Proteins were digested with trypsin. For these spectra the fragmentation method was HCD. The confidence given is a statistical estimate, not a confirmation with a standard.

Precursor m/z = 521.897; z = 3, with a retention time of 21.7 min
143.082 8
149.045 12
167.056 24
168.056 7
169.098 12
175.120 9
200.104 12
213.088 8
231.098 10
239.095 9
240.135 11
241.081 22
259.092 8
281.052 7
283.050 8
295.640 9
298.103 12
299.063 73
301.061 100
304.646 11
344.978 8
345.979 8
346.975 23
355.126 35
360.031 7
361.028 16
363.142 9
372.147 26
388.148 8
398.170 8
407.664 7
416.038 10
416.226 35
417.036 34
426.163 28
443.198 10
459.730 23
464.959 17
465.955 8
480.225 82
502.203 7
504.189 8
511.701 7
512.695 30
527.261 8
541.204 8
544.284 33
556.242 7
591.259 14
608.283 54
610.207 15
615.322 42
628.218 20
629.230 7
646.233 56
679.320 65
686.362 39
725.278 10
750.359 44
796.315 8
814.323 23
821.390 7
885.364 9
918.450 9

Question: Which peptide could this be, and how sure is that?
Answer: EEGGASDPAAAQGM[+15.9949]TR
Reliability: 0.99

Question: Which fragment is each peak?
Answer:
- 143.082: int. AA
- 169.098: int. PA
- 175.120: y1+
- 200.104: int. AQ
- 213.088: int. DP
- 231.098: a2+
- 240.135: int. PAA
- 241.081: b2-H2O+
- 259.092: b2+
- 295.640: y5-H2O++
- 298.103: b3-H2O+
- 304.646: y5++
- 355.126: b4-H2O+
- 416.226: y4-CH4SO+
- 426.163: b5-H2O+
- 459.730: y9++
- 480.225: y4+
- 544.284: y5-CH4SO+
- 591.259: y5-NH3+
- 608.283: y5+
- 615.322: y6-CH4SO+
- 628.218: b7-H2O+
- 646.233: b7+
- 679.320: y6+
- 686.362: y7-CH4SO+
- 725.278: b8-H2O+
- 750.359: y7+
- 796.315: b9-H2O+
- 814.323: b9+
- 821.390: y8+
- 885.364: b10+
- 918.450: y9+

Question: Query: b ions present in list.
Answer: b2, b7, b9 and b10.

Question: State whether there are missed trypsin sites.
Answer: Missed cleavages: none.

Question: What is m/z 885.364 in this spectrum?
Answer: Peak at m/z 885.364, assigned b10+: the first 10 residues (EEGGASDPAA), charge 1+.

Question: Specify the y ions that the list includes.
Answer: y1, y4, y5, y6, y7, y8 and y9.